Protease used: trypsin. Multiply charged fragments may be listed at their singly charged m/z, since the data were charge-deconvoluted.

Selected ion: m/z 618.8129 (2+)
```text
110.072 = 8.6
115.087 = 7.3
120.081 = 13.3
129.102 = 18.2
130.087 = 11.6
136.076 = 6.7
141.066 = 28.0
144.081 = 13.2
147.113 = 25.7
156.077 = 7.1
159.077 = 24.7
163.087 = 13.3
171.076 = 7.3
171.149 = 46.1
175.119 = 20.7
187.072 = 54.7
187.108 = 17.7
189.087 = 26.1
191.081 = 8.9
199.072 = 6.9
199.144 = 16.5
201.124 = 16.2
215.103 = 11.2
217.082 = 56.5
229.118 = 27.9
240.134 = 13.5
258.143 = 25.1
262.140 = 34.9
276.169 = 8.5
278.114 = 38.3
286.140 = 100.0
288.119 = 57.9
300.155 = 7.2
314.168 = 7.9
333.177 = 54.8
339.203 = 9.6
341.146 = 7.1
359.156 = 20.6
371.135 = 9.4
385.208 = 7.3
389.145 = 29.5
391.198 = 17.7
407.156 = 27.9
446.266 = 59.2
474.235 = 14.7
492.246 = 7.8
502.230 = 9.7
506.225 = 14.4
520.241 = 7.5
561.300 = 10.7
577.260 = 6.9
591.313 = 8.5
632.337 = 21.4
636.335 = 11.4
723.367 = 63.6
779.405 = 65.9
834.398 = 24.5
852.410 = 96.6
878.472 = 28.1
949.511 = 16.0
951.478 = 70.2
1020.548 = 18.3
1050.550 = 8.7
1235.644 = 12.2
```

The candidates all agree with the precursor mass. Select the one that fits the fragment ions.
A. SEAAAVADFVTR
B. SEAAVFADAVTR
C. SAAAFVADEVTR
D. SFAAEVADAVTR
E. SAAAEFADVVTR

Which one? B, SEAAVFADAVTR. Looking at matched b and y ions, we get 8 for A, 11 for B, 3 for C, 6 for D and 4 for E.

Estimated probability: 0.99
Annotation:
m/z 175.119: y1
m/z 276.169: y2
m/z 561.300: y5
m/z 632.337: y6
m/z 779.405: y7
m/z 878.472: y8
m/z 949.511: y9
m/z 1020.548: y10
m/z 217.082: b2
m/z 288.119: b3
m/z 359.156: b4
m/z 199.072: b2-H2O
m/z 341.146: b4-H2O
m/z 189.087: a2
m/z 286.140: int DAV
m/z 120.081: F immonium